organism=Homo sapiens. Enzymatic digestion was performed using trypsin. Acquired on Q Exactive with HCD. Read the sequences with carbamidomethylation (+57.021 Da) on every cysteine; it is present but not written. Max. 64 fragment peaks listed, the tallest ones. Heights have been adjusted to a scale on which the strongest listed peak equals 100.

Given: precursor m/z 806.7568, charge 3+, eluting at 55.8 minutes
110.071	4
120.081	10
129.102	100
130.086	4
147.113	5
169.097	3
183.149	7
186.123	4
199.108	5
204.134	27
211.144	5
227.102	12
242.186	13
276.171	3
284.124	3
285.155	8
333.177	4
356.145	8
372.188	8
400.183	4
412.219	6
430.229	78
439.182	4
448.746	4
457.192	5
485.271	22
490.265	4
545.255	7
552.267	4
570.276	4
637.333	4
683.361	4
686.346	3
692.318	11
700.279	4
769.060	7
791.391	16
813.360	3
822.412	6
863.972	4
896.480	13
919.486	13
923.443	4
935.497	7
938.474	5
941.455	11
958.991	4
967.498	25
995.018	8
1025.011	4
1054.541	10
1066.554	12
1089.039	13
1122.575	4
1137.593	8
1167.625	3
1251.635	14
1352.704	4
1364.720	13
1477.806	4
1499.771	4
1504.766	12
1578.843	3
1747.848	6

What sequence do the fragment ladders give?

The precursor, m/z 806.7568 with charge state 3+, has neutral mass 2417.249 Da.

y series, C-terminal end first, starting from the mass of water plus a proton (19.018):
y1 147.113: +128.095 = K
y2 204.134: +57.021 = G
y3 333.177: +129.043 = E
y4 430.229: +97.052 = P
y5 545.255: +115.026 = D
y6 692.318: +147.063 = F
y7 791.391: +99.073 = V
y8 919.486: +128.095 = K
y9 1066.554: +147.068 = F
y10 1137.593: +71.039 = A
y11 1251.635: +114.042 = N
y12 1364.720: +113.085 = L/I
y13 1477.806: +113.086 = L/I
y14 1578.843: +101.037 = T
From the end of the y ladder to the whole peptide (MH+): 839.41 = a gap, not read here

b ladder (N-terminus first), start = proton (1.007):
b2 242.186: +241.179 = maybe K + L/I; order not shown
b? 485.271: +243.085 = maybe D + Q, or E + N, or G + W; order not shown
b? 941.455: +456.184 = a gap, not read here
b? 1054.541: +113.086 = L/I
b? 1167.625: +113.084 = L/I
b? 1352.704: +185.079 = maybe A + N, or G + Q; order not shown
b? 1499.771: +147.067 = F

Across the two ladders, b 485.271 to the complement of y 1578.843: 355.15 = a gap, not read here

From these steps alone: (241.179 Da)(243.085 Da)(355.15 Da)TLLNAFKVFDPEGK. Leu and Ile weigh the same, so both are written L.

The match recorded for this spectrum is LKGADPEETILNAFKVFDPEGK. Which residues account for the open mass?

LK weighs 241.179, for the gap of 241.179.
GAD weighs 243.086, for the gap of 243.085.
PEE weighs 355.138, for the gap of 355.15.
Calculated mass 2417.248 Da; observed 2417.249 Da.

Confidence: 0.99
Assignments: imm. F = 120.081; y1-H2O = 129.102; y1-NH3 = 130.086; y1 = 147.113; y2-H2O = 186.123; internal-PE-CO = 199.108; y2 = 204.134; internal-PE = 227.102; b2 = 242.186; internal-FK = 276.171; internal-ADP = 284.124; y3 = 333.177; internal-PEE = 356.145; internal-KGAD = 372.188; y4-H2O = 412.219; y4 = 430.229; internal-PEET = 457.192; b5 = 485.271; internal-KVFD = 490.265; y5 = 545.255; internal-PEETI = 570.276; internal-PEETIL = 683.361; y6 = 692.318; y21+++ = 769.060; y7 = 791.391; b16++ = 863.972; y8 = 919.486; b9-H2O = 923.443; b9 = 941.455; y17-NH3++ = 958.991; y17++ = 967.498; b18++ = 995.018; y18++ = 1025.011; b10 = 1054.541; y9 = 1066.554; y20++ = 1089.039; y10 = 1137.593; b11 = 1167.625; y11 = 1251.635; b13 = 1352.704; y12 = 1364.720; y13 = 1477.806; b14 = 1499.771; y14 = 1578.843